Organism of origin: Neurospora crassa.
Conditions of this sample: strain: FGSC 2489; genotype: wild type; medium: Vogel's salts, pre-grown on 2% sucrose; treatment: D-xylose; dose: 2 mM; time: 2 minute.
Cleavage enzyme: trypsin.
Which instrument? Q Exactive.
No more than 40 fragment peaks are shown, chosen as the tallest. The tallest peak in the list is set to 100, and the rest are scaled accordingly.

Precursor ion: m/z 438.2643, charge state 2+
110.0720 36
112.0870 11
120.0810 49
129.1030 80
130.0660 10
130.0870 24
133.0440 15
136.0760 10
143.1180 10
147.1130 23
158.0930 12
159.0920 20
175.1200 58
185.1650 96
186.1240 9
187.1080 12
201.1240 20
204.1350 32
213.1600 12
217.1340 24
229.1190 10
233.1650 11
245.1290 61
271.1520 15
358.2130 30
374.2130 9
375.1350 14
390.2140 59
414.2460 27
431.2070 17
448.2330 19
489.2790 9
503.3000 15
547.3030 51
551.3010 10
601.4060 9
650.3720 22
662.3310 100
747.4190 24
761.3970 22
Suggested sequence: KPFIWGK
Estimated probability: 0.90
PTMs: none
Formula: C45H66N10O8
Intensity explained: 37%
Cleavages seen: 6 of 6
Source protein: Small ribosomal subunit protein uS19m (rsm19, Q1K8V2)
Location: 83-89
Order taken from the database: none
Fragment annotation:
- imm. F, 120.0810
- y1-H2O, 129.1030
- y1-NH3, 130.0870
- y1, 147.1130
- imm. W, 159.0920
- y2-H2O, 186.1240
- y2-NH3, 187.1080
- y2, 204.1350
- internal-PFI, 358.2130
- y6(2+), 374.2130
- y3, 390.2140
- y4, 503.3000
- y5, 650.3720
- y6, 747.4190